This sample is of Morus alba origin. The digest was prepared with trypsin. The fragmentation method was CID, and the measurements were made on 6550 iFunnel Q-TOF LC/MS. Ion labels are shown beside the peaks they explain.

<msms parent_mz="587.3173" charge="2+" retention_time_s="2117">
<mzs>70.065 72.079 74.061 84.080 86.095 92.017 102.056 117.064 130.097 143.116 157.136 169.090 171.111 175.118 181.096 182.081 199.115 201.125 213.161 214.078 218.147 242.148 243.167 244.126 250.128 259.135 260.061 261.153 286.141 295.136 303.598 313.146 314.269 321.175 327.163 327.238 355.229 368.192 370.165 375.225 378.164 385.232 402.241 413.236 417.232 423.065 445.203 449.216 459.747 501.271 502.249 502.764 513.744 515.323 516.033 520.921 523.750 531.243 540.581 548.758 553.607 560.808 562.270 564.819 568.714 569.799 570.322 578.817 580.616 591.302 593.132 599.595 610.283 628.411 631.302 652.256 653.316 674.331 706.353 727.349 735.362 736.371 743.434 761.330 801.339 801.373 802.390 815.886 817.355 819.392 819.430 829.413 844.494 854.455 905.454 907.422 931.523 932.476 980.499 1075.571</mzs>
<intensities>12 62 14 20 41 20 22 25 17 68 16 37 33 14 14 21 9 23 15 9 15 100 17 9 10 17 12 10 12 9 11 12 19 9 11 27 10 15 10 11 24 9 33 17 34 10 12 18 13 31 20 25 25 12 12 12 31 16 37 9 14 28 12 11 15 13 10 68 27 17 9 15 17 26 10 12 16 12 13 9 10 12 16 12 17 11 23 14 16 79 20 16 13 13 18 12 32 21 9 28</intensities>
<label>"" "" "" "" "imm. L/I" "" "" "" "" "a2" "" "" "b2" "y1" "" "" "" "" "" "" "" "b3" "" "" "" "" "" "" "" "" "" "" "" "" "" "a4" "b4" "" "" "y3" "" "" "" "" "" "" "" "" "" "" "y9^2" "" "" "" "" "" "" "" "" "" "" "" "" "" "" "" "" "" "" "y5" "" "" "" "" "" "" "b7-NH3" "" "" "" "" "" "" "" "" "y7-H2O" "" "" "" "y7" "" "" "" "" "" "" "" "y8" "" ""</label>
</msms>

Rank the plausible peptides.
1. GLAINNSESIR (95%)

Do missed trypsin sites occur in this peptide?
Missed sites: 0.